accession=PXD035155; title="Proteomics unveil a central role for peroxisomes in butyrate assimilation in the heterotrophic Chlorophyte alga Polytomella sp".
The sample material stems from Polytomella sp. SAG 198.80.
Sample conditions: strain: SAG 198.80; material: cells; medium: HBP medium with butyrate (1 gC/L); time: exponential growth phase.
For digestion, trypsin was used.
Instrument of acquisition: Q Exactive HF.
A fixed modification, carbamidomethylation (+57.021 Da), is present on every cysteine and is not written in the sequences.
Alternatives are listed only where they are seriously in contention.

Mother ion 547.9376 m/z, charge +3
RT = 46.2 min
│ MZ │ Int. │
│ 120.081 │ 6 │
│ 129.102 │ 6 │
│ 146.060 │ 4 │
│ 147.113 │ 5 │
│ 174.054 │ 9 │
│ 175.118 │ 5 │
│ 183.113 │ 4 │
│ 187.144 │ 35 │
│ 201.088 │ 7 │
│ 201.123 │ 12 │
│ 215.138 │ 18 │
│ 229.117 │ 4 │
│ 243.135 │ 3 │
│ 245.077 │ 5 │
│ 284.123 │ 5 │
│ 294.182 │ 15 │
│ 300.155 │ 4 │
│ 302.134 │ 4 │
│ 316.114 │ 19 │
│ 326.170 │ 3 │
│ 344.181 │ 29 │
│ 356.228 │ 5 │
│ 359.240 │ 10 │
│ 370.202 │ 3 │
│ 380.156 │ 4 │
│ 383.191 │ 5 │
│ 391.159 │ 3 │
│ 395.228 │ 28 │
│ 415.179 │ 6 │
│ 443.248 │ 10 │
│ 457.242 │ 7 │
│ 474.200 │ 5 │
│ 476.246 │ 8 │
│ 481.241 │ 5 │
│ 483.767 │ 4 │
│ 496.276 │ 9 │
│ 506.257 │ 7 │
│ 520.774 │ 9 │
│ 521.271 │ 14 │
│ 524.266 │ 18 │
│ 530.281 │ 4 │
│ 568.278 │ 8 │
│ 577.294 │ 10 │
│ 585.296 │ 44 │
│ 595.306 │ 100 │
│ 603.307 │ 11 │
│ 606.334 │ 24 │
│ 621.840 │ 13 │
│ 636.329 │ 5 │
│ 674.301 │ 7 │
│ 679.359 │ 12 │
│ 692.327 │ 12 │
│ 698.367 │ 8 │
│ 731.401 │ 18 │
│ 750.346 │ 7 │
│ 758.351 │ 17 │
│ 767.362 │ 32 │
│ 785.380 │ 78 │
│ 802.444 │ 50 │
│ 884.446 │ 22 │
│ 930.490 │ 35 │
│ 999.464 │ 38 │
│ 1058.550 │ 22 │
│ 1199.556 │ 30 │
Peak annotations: 147.113 = y1+, 294.182 = y2+, 395.228 = y3+, 524.266 = y4+, 595.306 = y5+, 785.380 = y6+, 884.446 = y7+, 999.464 = y8+, 1199.556 = y10+, 215.138 = b2+, 344.181 = b3+, 443.248 = b4+, 758.351 = b7+, 129.102 = y1-H2O+, 506.257 = y4-H2O+, 577.294 = y5-H2O+, 767.362 = y6-H2O+, 326.170 = b3-H2O+, 496.276 = b5-H2O+, 187.144 = a2+, 201.088 = internal-AE, 201.123 = internal-EV-CO, 229.117 = internal-EV, 243.135 = internal-LE, 245.077 = internal-ED, 284.123 = internal-AET-H2O, 300.155 = internal-EVA, 302.134 = internal-AET, 316.114 = internal-AED, 391.159 = internal-W[+3.9949]AE, 415.179 = internal-VAED, 120.081 = imm. F
Peptide: TLEVAEDVW[+3.9949]AETFK
Confidence: strong, 90%
Molecular formula: C74H112N16O26
Monoisotopic mass: 1640.7934 Da
Mass error: -1.5 ppm
Bonds covered: 11 of 13
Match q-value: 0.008
Source protein: Fructose-bisphosphate aldolase (PPAR00522_LOCUS4779, A0A7S0USX9)
Order not shown by the fragments: T1-L2, A5-E6